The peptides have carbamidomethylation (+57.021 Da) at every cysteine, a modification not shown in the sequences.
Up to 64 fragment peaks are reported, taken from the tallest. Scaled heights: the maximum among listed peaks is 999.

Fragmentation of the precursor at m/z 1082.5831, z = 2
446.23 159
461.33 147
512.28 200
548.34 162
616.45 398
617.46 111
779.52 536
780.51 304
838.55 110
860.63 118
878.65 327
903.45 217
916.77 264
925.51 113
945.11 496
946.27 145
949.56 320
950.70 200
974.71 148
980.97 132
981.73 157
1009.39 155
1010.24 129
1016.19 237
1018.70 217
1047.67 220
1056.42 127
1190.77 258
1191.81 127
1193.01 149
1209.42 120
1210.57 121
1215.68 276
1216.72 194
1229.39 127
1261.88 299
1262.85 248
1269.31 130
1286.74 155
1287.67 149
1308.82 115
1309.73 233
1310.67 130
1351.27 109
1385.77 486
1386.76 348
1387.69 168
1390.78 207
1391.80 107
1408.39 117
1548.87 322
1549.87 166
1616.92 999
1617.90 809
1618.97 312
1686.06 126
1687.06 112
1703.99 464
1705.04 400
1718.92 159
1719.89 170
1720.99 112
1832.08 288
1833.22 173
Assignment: FKGKSPEEALQAVYGLIEGK
Probability correct: 0.99
Other contenders: none in contention
Monoisotopic mass: 2163.1576 Da
Explained intensity: 69%
Source protein: Tubulin polymerization promoting protein family member 2 (TPPP2, A0A8V0YA00)
Protein positions: 81-100
Measured neutral mass: 2163.152 Da
Residues whose order the peaks leave open: F1-K2, G3-K4, P6-E7, L10-Q11, G15-L16, I17-K20
Ions assigned:
446.23  y4
461.33  b4
548.34  b5
616.45  y6
779.52  y7
780.51  y7 isotope
878.65  y8
903.45  b8
916.77  y17²⁺ or b17²⁺
945.11  y18²⁺
949.56  y9
950.70  y9 isotope
974.71  b9
1190.77  y11
1191.81  y11 isotope
1215.68  b11
1216.72  b11 isotope
1261.88  y12
1262.85  y12 isotope
1286.74  b12
1287.67  b12 isotope
1385.77  b13
1386.76  b13 isotope
1390.78  y13
1391.80  y13 isotope
1548.87  b14
1549.87  b14 isotope
1616.92  y15
1617.90  y15 isotope
1703.99  y16
1705.04  y16 isotope
1718.92  b16
1719.89  b16 isotope
1832.08  y17 or b17

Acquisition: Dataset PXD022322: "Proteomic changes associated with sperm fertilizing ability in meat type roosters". Sample from Gallus gallus. Sample conditions: material: spermatozoa. Protein cleavage by trypsin. The spectra were recorded on LTQ Orbitrap Velos. Fragment masses are of low resolution, good to about 0.5 m/z.